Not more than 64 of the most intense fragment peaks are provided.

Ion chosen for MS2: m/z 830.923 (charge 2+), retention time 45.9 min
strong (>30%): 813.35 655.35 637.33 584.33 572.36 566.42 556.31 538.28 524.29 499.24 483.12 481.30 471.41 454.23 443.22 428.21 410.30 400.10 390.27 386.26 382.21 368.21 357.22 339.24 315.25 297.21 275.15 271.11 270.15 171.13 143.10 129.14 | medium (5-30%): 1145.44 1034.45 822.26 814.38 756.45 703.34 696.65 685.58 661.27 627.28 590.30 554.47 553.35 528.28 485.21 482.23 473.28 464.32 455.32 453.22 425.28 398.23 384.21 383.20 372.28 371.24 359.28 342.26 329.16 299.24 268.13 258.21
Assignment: GLVTEQENEASLDKK
Match confidence: 99%
Elemental formula: C69H117N19O28
Backbone bonds with an ion: 7 of 14
Observed mass: 1659.831 Da
Order not shown by the fragments: G1-L2, E5-E9, S11-L12
What each peak is: 275.15 is y2 | 171.13 is b2 | 143.10 is a2 | 270.15 is b3 | 129.14 is y1-H2O | 390.27 is y3 | 372.28 is y3-H2O | 485.21 is y4-H2O | 661.27 is y6 | 258.21 is y2-NH3 | 590.30 is y5 | 371.24 is b4 | 696.65 is y12 2+

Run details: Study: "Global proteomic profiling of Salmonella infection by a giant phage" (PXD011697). This one is from Salmonella phage SPN3US. The sample: material: cells; medium: M9CA medium with glucose. Proteins were digested with trypsin. Data acquired on Orbitrap Fusion Lumos. Fragments were measured at unit resolution, so match them within 0.5 m/z.